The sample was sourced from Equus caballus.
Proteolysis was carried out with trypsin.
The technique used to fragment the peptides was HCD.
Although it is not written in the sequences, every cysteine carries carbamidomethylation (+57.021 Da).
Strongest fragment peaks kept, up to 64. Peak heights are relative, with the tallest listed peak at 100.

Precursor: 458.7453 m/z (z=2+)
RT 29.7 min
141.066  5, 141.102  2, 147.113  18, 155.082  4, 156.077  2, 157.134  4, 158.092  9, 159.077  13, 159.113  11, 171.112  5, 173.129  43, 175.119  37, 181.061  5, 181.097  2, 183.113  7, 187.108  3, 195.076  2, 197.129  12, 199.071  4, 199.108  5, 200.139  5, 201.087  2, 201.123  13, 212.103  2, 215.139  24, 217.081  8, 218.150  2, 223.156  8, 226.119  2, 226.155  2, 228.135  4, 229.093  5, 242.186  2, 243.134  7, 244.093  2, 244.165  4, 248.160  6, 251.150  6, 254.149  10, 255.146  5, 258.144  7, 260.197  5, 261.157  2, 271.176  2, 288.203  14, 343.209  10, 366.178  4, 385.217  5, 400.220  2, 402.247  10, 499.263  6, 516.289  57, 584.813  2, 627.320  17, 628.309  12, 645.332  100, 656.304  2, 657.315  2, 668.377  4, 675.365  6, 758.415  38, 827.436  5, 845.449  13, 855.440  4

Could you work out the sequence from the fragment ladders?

A neutral mass of 915.476 Da follows from the precursor at m/z 458.7453 with charge 2+.

Series: y; read from: C-terminus; start: water plus a proton (19.018):
y1 175.119: +156.101 = R
y2 288.203: +113.084 = L/I
y3 402.247: +114.044 = N
y4 516.289: +114.042 = N
y5 645.332: +129.043 = E
y6 758.415: +113.083 = L/I
y7 845.449: +87.034 = S
Step from the last y ion to MH+: 71.03 = A

ASLENNLR is the matched peptide, and its calculated mass is 915.477 Da. The ladders do not distinguish L from I.

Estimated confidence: 0.99
Ion assignments:
m/z 175.119: y1
m/z 288.203: y2
m/z 402.247: y3
m/z 516.289: y4
m/z 645.332: y5
m/z 758.415: y6
m/z 845.449: y7
m/z 159.077: b2
m/z 158.092: y1-NH3
m/z 271.176: y2-NH3
m/z 385.217: y3-NH3
m/z 499.263: y4-NH3
m/z 627.320: y5-H2O
m/z 628.309: y5-NH3
m/z 827.436: y7-H2O
m/z 141.066: b2-H2O
m/z 254.149: b3-H2O
m/z 244.165: a3
m/z 173.129: internal SL-CO
m/z 183.113: internal SL-H2O
m/z 200.139: internal NL-CO
m/z 201.123: internal SL
m/z 215.139: internal LE-CO
m/z 228.135: internal NL
m/z 229.093: internal NN
m/z 243.134: internal LE
m/z 244.093: internal EN